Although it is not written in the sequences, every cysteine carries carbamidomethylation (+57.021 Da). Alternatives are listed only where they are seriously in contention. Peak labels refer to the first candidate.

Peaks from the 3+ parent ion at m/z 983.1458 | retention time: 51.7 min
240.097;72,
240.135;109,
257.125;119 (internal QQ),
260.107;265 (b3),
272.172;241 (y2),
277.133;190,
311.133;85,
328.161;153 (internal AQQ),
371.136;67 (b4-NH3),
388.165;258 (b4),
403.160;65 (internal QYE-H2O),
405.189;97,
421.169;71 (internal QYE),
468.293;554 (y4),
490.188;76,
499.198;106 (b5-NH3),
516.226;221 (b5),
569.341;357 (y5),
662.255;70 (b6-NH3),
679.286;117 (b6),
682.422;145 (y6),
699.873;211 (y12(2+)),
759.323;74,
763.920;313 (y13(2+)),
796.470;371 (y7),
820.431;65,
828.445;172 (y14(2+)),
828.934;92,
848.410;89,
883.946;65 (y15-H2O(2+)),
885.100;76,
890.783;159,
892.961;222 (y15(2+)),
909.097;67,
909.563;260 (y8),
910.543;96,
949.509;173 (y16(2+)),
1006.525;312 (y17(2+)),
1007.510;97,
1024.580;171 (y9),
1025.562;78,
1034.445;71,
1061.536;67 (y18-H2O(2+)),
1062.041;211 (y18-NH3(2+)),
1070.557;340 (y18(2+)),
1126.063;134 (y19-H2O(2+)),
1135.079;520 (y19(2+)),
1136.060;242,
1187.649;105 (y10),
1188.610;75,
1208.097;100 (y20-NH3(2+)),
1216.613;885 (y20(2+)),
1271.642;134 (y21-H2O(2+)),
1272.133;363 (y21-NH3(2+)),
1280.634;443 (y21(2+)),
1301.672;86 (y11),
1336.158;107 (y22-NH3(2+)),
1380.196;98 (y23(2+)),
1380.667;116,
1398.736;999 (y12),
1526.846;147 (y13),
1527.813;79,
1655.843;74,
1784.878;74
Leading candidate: GMAQQYEQNLEEKPNYDINLTPVPR
Conf.: 0.99
Elemental formula: C128H199N35O43S | Calculated monoisotopic mass: 2946.4182 Da | Cleavages seen: 21 of 24 | Source protein: Titin (PSYICH_LOCUS13344, A0A9P0D1M7) | Protein positions: 4282-4306

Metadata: The sample originates from Psylliodes chrysocephalus. Sample conditions: material: whole body, adult females (pool of 4). The proteins underwent trypsin digestion. The instrument was Q Exactive, and the fragmentation method was HCD.